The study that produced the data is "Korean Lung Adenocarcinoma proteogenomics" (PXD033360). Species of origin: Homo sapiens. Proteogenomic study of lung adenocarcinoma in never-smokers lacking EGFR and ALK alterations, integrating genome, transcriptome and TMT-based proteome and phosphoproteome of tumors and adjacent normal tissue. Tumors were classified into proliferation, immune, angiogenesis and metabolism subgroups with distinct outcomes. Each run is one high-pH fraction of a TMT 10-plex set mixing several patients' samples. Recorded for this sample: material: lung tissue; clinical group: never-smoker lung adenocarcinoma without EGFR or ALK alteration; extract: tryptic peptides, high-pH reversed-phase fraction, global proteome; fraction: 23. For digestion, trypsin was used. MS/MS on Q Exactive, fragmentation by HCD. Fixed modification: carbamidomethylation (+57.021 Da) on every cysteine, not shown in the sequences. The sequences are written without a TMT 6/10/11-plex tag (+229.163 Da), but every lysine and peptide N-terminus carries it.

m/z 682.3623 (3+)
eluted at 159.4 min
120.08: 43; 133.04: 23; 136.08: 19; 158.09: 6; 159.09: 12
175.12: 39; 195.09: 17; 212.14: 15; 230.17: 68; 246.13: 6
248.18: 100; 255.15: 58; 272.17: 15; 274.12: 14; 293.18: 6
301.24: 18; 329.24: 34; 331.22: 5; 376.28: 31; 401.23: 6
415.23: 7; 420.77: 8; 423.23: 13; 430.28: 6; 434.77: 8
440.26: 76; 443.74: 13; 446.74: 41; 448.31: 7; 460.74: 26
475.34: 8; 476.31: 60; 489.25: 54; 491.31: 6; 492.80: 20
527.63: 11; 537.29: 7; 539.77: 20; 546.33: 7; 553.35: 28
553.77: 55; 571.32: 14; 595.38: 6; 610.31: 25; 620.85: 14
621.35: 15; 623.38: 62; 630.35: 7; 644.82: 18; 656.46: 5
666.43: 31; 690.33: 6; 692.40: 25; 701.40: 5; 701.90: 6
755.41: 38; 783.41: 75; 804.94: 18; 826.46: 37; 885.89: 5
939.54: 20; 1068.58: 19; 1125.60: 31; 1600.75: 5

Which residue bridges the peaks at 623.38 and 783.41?
The spacing comes out at 160.03. That corresponds to cysteine (C) with carbamidomethylation, residue mass 160.03.

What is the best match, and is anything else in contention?
VFFCHGELCIIPAPR
Est. probability: 0.99

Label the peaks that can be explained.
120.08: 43 imm F; 133.04: 23 imm C(cam); 136.08: 19 n/a; 158.09: 6 y1-NH3+; 159.09: 12 n/a
175.12: 39 y1+; 195.09: 17 internal HG; 212.14: 15 n/a; 230.17: 68 cleaved tag; 246.13: 6 internal LC-CO
248.18: 100 n/a; 255.15: 58 y2-NH3+; 272.17: 15 y2+; 274.12: 14 internal LC; 293.18: 6 n/a
301.24: 18 a1+; 329.24: 34 b1+; 331.22: 5 n/a; 376.28: 31 n/a; 401.23: 6 n/a
415.23: 7 n/a; 420.77: 8 n/a; 423.23: 13 y4-NH3+; 430.28: 6 n/a; 434.77: 8 n/a
440.26: 76 y4+; 443.74: 13 n/a; 446.74: 41 n/a; 448.31: 7 a2+; 460.74: 26 b5++
475.34: 8 n/a; 476.31: 60 b2+; 489.25: 54 b6++; 491.31: 6 n/a; 492.80: 20 n/a
527.63: 11 n/a; 537.29: 7 n/a; 539.77: 20 n/a; 546.33: 7 n/a; 553.35: 28 y5+
553.77: 55 b7++; 571.32: 14 n/a; 595.38: 6 a3+; 610.31: 25 b8++; 620.85: 14 n/a
621.35: 15 n/a; 623.38: 62 b3+; 630.35: 7 n/a; 644.82: 18 n/a; 656.46: 5 n/a
666.43: 31 y6+; 690.33: 6 b9++; 692.40: 25 n/a; 701.40: 5 n/a; 701.90: 6 n/a
755.41: 38 a4+; 783.41: 75 b4+; 804.94: 18 n/a; 826.46: 37 y7+; 885.89: 5 n/a
939.54: 20 y8+; 1068.58: 19 y9+; 1125.60: 31 y10+; 1600.75: 5 n/a

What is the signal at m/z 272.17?
The ion y2+ accounts for m/z 272.17: the last 2 residues (PR), charge 1+.

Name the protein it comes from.
Protein ecdysoneless homolog (ECD, O95905), residues 138 to 152.

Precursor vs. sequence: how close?
The deviation from the calculated m/z of 682.3603 is +3.0 ppm.

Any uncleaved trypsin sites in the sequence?
No, none.